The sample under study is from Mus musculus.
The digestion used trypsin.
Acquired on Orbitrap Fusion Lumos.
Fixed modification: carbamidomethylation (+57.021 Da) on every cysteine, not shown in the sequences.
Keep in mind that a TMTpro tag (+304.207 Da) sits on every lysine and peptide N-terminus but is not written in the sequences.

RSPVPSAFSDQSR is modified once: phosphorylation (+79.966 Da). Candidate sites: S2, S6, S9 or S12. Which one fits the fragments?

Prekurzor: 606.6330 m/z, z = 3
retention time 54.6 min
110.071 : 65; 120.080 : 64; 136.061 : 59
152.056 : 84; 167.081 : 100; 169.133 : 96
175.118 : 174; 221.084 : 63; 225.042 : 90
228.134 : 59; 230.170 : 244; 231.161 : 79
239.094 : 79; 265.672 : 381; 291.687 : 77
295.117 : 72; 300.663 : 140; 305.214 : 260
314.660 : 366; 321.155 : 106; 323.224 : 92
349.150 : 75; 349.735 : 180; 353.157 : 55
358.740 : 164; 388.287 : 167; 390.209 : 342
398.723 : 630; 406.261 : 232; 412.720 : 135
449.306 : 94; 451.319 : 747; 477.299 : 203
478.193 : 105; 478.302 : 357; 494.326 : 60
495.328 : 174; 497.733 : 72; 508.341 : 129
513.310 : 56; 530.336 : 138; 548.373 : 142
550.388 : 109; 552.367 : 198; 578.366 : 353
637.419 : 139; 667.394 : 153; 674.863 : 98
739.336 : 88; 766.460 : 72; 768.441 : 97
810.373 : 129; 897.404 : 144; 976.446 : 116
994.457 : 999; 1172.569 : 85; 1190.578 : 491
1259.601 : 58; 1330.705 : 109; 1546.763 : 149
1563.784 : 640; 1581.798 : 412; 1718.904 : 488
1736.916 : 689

It is on S2, making the peptide RS(ph)PVPSAFSDQSR. The site that agrees with b2^2 at 314.660, y9 at 994.457 and y11 at 1190.578 is S2 and not S6. Evidence: b2^2 at 314.660, y9 at 994.457 and y11 at 1190.578. Fits S2. Does not fit S9. b2^2 at 314.660, y9 at 994.457 and y11 at 1190.578 will fit S2 but will not fit S12.

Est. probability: 0.99
Annotation:
120.08,Imm-F
175.12,y1
231.16,b1^2
265.67,b2-98^2
305.21,whole tag
314.66,b2^2
390.21,y3
412.72,b4^2
478.19,int(FSDQ)
497.73,y9^2
530.34,b2-98
739.34,y6
810.37,y7
897.40,y8
976.45,y9-18
994.46,y9
1172.57,y11-18
1190.58,y11
1259.60,y12-98
1330.71,b10-98